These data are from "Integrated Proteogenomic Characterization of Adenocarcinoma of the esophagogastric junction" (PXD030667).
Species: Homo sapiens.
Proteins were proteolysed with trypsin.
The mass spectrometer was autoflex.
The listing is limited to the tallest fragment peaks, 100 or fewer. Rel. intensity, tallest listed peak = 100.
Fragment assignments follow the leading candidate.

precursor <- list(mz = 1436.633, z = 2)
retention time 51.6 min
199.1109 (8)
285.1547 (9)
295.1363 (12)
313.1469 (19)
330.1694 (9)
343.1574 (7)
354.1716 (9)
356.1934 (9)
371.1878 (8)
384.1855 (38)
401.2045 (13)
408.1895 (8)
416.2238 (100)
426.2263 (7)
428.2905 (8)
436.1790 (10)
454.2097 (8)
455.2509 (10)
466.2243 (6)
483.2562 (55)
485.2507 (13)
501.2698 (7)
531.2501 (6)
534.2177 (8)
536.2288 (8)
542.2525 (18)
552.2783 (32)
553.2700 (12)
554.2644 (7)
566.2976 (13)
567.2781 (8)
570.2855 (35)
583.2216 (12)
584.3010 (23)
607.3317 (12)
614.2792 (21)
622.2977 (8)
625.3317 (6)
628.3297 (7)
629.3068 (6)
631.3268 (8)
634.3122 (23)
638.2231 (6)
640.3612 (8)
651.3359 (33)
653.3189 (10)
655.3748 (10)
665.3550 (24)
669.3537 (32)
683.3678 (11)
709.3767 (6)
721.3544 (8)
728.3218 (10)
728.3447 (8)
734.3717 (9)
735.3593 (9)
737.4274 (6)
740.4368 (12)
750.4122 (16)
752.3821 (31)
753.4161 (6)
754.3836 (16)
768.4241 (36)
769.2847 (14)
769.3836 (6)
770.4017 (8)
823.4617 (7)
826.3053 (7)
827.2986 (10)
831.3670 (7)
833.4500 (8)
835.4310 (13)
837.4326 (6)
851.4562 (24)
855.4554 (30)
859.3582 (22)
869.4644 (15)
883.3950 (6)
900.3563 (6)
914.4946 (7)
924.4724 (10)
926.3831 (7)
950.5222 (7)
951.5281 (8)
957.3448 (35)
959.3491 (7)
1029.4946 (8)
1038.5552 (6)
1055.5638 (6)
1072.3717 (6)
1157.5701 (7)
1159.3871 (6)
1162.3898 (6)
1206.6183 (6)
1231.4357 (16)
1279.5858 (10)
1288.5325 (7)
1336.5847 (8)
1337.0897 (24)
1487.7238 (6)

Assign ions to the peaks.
[(285.1547, "NAV internal"), (295.1363, "PTN-H2O internal"), (313.1469, "PTN internal"), (384.1855, "PTNA internal"), (416.2238, "y4"), (483.2562, "PTNAV internal"), (567.2781, "b6-NH3"), (570.2855, "PTNAVS internal"), (583.2216, "y5"), (584.3010, "b6"), (655.3748, "a7"), (665.3550, "b7-H2O"), (683.3678, "b7"), (728.3218, "y8-H3PO4"), (769.2847, "y7"), (770.4017, "b8"), (826.3053, "y8"), (851.4562, "b9-H2O"), (869.4644, "b9"), (950.5222, "b10-H2O"), (951.5281, "b10-H2O iso1"), (957.3448, "y9"), (1055.5638, "b11"), (1072.3717, "y10"), (1336.5847, "y27++"), (1337.0897, "y27++ iso1")]

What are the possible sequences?
SIPTNAVSVVSSVDSAQASDMGGES(ph)PGSR (0.98)

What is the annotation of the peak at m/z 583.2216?
What appears at m/z 583.2216 is y5, namely the last 5 residues (SPGSR), charge 1+.

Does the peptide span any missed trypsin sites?
There are none.

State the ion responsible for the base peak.
m/z: 416.2238 | Ion: y4 | Description: the last 4 residues (PGSR), charge 1+

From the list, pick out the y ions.
y4, y5, y7, y8, y9, y10 and y27.